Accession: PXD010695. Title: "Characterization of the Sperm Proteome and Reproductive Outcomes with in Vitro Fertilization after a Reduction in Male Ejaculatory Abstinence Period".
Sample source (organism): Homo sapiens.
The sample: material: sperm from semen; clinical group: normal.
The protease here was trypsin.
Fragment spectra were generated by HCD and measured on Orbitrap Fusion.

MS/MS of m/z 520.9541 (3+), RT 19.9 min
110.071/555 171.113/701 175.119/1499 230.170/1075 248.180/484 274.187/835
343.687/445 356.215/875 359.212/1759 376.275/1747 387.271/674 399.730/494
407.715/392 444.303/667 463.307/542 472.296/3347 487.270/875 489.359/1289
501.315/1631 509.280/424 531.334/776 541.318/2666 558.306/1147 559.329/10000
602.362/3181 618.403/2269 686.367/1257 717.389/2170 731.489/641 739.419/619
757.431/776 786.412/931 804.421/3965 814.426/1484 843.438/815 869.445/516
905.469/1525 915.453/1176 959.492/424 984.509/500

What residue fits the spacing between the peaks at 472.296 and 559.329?
Gap 87.033: serine (S), residue mass 87.032.

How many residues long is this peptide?
Peptide length = 12 residues.

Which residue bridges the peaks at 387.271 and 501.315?
A difference of 114.044 is observed; it matches asparagine (N), residue mass 114.043.

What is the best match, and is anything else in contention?
[TMT6plex]-ELSPTSDTNLVR
Est. probability: 0.99

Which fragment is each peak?
175.12 = y1, 230.17 = cleaved tag, 274.19 = y2, 359.21 = b1, 387.27 = y3, 444.30 = a2, 472.30 = b2, 501.32 = y4, 531.33 = a3, 541.32 = b3-H2O, 559.33 = b3, 602.36 = y5, 717.39 = y6, 739.42 = b5-H2O, 757.43 = b5, 786.41 = y7-H2O, 804.42 = y7, 905.47 = y8, 959.49 = b7, 984.51 = y9-H2O

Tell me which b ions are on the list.
b1, b2, b3, b5 and b7.

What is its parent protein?
Dynein axonemal heavy chain 7 (DNAH7, Q8WXX0), residues 1803 to 1814.

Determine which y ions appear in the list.
y1, y2, y3, y4, y5, y6, y7 and y8.

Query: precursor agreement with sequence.
Calc. m/z 520.9525, error +3.0 ppm.